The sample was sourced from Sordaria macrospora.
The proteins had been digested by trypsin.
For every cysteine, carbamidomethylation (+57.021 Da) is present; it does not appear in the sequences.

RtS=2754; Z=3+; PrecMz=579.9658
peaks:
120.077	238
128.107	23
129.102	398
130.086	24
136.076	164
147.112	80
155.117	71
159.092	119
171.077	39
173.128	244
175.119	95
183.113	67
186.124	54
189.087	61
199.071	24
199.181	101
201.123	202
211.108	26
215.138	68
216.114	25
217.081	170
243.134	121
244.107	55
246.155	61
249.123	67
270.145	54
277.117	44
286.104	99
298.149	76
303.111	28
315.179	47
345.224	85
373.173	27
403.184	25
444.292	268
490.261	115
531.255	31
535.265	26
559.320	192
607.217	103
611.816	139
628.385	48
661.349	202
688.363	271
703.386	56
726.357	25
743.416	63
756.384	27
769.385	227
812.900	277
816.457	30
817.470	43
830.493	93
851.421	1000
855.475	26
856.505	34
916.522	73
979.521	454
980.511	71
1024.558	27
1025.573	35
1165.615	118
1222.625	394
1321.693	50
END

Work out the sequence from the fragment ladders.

Neutral mass 1736.876 Da (precursor m/z 579.9658, 3+).

y ions read from the C-terminal end; the starting point is water plus a proton (19.018):
y1 175.119: +156.101 = R
y2 246.155: +71.036 = A
y3 345.224: +99.069 = V
y4 444.292: +99.068 = V
y5 559.320: +115.028 = D
y6 688.363: +129.043 = E
y7 851.421: +163.058 = Y
y8 979.521: +128.100 = K
y10 1222.625: +243.104 = possibly D + K, or D + Q, or E + N, or G + W (order not shown)
y11 1321.693: +99.068 = V
Mass difference, last y ion to MH+: 416.19 = unidentified residues

What the steps support is <gap 416.19>V<gap 243.104>KYEDVVAR; they leave the rest open.

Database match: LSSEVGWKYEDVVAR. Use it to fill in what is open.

416.19 Da is LSSE, whose residues add up to 416.191.
243.104 Da is GW, whose residues add up to 243.101.
The peptide's calculated mass is 1736.873 Da.

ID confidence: confident, 99%
Assigned peaks: 136.076 is imm Y | 159.092 is imm W | 173.128 is a2 | 175.119 is y1 | 183.113 is b2-H2O | 189.087 is internal-SE-CO | 199.071 is internal-SE-H2O | 201.123 is b2 | 216.114 is internal-GW-CO | 217.081 is internal-SE | 244.107 is internal-GW | 246.155 is y2 | 270.145 is b3-H2O | 315.179 is internal-WK | 345.224 is y3 | 373.173 is internal-SEVG | 403.184 is internal-SSEV | 444.292 is y4 | 490.261 is y8++ | 535.265 is internal-GWKY | 559.320 is y5 | 611.816 is y10++ | 661.349 is y11++ | 688.363 is y6 | 769.385 is y13++ | 812.900 is y14++ | 851.421 is y7 | 979.521 is y8 | 1222.625 is y10 | 1321.693 is y11